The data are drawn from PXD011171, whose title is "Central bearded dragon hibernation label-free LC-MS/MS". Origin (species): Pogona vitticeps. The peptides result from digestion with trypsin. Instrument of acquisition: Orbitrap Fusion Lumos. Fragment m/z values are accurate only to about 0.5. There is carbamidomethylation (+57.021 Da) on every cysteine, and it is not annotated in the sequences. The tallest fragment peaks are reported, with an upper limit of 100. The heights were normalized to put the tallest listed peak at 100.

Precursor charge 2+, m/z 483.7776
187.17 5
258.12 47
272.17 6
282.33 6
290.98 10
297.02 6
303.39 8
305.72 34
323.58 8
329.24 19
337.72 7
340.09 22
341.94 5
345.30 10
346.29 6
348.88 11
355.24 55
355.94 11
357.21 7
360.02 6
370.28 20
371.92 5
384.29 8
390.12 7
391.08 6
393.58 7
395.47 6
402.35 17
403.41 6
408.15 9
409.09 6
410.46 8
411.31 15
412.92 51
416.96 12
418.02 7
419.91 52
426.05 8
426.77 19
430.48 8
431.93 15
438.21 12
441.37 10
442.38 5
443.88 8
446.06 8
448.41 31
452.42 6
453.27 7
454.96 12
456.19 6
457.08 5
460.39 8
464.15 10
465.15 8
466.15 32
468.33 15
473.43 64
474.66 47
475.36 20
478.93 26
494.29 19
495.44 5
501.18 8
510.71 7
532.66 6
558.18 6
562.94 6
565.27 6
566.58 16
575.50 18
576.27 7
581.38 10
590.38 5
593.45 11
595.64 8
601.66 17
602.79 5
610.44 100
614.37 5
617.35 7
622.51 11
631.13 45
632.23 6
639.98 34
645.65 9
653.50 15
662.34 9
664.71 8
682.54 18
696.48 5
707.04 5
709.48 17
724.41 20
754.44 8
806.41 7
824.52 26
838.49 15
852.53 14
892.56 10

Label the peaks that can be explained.
y2	303.39
y3	402.35
y4	473.43
y5	610.44
y5(2+)	305.72
y6	709.48
y6(2+)	355.24
y7	824.52
y7(2+)	412.92
y8(2+)	448.41
b3	258.12
b4	357.21
b5	494.29
b6	565.27
y3-H2O	384.29
y7-H2O	806.41
a4	329.24
y3 13C	403.41
b5 13C	495.44

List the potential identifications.
AADVHAVRK, 0.99

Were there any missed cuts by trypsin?
Yes, 1: after R8.

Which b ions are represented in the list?
b3, b4, b5 and b6.

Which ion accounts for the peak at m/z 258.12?
Ion: b3. m/z: 258.12. Corresponds to the first 3 residues (AAD), charge 1+.